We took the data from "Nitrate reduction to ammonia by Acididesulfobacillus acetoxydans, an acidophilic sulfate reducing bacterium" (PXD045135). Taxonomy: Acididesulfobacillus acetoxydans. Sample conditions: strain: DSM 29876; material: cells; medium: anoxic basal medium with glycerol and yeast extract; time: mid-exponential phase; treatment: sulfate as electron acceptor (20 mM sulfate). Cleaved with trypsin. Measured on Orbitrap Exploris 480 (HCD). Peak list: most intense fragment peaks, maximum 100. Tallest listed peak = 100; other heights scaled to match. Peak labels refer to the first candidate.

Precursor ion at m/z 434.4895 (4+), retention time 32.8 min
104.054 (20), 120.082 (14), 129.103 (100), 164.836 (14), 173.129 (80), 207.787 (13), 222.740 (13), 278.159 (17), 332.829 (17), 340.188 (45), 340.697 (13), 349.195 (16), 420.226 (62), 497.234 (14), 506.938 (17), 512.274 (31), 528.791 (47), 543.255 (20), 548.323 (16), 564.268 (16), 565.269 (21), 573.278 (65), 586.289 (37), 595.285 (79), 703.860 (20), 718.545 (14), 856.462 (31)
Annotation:
ion	m/z
y_3 +AMK	349.20
y_4 +A	420.23
y_5 +K	548.32
y_6++ +M	340.19
y_12++	703.86
y_13+++ +K	512.27
b_9++	528.79
y_1-H2O	129.10
a_2	173.13
M immonium	104.05
Possible peptides:
* SLKDRLVEDMKAAMK | 0.90
Modifications: none | Elemental formula: C73H131N21O23S2 | Error: +7.0 ppm | Backbone bonds with an ion: 6 of 14 | Source protein: Aspartyl/glutamyl-tRNA amidotransferase subunit B-related protein (DEACI_1271, A0A8S0Y0U8) | Position in protein: 2-16 | Taxon: Acididesulfobacillus acetoxydans | Precursor neutral mass: 1733.929 Da